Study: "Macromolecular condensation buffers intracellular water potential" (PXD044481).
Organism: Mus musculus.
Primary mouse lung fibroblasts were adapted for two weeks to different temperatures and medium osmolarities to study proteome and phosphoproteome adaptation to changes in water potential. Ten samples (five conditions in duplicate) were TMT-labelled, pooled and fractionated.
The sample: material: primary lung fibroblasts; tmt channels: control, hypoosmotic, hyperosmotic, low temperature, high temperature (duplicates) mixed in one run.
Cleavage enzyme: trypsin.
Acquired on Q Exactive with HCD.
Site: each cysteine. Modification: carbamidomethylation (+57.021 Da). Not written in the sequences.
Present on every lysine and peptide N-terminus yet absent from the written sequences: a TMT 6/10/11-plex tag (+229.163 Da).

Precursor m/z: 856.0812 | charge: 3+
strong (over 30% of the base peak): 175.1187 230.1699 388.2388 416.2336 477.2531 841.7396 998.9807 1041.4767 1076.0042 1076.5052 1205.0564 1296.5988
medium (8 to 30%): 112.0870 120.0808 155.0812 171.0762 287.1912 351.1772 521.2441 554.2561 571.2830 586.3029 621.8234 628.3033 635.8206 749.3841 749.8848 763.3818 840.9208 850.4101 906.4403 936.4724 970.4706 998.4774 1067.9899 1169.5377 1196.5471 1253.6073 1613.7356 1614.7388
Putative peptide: GEP(+15.99)GPGGRP(+15.99)GFPGTPGMQGPP(+15.99)GER (35%)
Measured neutral mass: 2565.222 Da
Peak identities:
175.1187 → y1
571.2830 → y5
628.3033 → y6
1041.4767 → y10
521.2441 → y10 2+
1296.5988 → y13
1613.7356 → y16
1076.0042 → y22 2+
287.1912 → b1
416.2336 → b2
586.3029 → b4
477.2531 → b8 2+
635.8206 → b11 2+
763.3818 → b14 2+
998.4774 → b19 2+
554.2561 → y5-NH3
936.4724 → b8-NH3
1253.6073 → b11-NH3
388.2388 → a2
850.4101 → p-NH3 3+
155.0812 → int(GP)
171.0762 → int(P(+15.99)G)
112.0870 → imm. R-NH3
120.0808 → imm. F
230.1699 → cleaved tag
998.9807 → b19 2+ isotope
1076.5052 → y22 2+ isotope
1614.7388 → y16 isotope